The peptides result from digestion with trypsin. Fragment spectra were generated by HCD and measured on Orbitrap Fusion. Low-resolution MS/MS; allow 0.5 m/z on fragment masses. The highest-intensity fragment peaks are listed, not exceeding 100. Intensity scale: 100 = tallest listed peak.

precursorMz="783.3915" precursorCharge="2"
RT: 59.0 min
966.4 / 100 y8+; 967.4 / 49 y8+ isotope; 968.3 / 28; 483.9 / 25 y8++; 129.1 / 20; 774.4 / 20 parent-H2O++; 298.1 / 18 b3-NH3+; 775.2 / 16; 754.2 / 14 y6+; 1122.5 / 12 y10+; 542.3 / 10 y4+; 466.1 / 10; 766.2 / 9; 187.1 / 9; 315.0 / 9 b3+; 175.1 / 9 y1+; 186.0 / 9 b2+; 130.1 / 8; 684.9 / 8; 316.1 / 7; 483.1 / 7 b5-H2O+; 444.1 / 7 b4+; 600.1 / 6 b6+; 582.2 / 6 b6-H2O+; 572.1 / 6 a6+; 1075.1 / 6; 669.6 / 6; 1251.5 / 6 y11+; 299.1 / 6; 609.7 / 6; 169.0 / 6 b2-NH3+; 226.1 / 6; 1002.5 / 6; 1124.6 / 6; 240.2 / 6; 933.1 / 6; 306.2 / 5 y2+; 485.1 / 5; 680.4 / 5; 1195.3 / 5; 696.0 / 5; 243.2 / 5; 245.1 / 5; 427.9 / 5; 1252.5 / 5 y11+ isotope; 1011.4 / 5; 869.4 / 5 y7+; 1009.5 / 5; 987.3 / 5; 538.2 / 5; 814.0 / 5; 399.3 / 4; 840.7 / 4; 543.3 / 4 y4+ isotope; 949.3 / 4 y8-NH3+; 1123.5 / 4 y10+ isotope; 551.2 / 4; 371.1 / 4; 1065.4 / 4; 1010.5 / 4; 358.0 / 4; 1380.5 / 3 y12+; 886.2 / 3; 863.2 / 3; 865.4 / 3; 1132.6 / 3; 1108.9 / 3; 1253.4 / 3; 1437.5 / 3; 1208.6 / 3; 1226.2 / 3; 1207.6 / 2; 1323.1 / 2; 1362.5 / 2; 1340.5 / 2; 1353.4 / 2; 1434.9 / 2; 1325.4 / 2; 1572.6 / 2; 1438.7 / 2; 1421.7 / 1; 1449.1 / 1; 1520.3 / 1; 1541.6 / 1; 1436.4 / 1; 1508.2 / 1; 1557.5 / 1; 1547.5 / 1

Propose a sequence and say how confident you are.
QGEEGVPDLVHVMR
ID confidence: high

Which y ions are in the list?
y1, y2, y4, y6, y7, y8, y10, y11 and y12.